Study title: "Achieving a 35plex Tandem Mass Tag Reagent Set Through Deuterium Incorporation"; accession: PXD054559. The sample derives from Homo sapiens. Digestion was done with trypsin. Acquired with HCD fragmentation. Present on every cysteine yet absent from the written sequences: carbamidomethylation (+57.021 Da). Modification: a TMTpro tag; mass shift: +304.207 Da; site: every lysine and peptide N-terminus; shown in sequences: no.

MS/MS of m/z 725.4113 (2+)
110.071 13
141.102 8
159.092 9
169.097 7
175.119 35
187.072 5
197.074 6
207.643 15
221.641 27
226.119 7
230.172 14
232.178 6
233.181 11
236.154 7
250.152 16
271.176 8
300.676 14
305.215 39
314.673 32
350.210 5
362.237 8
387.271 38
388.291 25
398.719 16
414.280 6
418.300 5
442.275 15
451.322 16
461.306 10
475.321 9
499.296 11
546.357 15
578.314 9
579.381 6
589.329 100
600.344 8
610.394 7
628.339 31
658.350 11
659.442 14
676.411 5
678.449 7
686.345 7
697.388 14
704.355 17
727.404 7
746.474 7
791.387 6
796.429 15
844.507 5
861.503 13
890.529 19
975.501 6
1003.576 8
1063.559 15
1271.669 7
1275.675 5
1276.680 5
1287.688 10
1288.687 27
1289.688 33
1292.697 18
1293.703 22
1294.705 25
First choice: GLALSN[+0.9840]SDVIR
Posterior probability: 90%
Modifications: deamidation on N6; Molecular formula: C56[13C]7H109N15[15N]2O21; Protein match: Ubiquitin carboxyl-terminal hydrolase isozyme L5 (UCHL5, Q9Y5K5); Observed mass: 1448.808 Da
Annotated peaks: 175.119 is y1, 271.176 is y2-NH3, 305.215 is intact tag, 362.237 is b1, 387.271 is y3, 475.321 is b2, 546.357 is b3, 589.329 is y5, 659.442 is b4, 686.345 is y6-H2O, 704.355 is y6, 746.474 is b5, 791.387 is y7, 861.503 is b6, 975.501 is y9, 1063.559 is b8